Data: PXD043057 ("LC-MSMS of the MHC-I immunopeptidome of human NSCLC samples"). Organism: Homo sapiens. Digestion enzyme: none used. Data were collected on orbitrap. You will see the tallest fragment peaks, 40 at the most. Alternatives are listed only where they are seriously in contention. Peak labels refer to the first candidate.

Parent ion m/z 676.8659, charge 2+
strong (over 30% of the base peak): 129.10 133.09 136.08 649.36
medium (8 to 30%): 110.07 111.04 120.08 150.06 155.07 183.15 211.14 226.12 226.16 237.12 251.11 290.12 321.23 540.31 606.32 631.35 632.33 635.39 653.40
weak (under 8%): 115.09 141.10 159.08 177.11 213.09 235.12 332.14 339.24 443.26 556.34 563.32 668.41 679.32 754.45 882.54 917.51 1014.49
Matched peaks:
150.06 → y1+ +M
251.11 → y2+ +T
1014.49 → y9+
226.16 → b2+ +KP
339.24 → b3+ +L
540.31 → b5+ +SN
668.41 → b6+ +K
882.54 → b8+ +LT
290.12 → y3-H2O+
321.23 → b3-H2O+
443.26 → internal-LSNK
653.40 → internal-PLSNKL
136.08 → Y immonium
Best match: KPLSNKLTYGTM (99%)
Molecular formula: C60H101N15O18S
Matched intensity: 27%
Organism: Homo sapiens
Measured neutral mass: 1351.717 Da
Residues whose order the peaks leave open: K1-P2, S4-N5, L7-T8, Y9-G10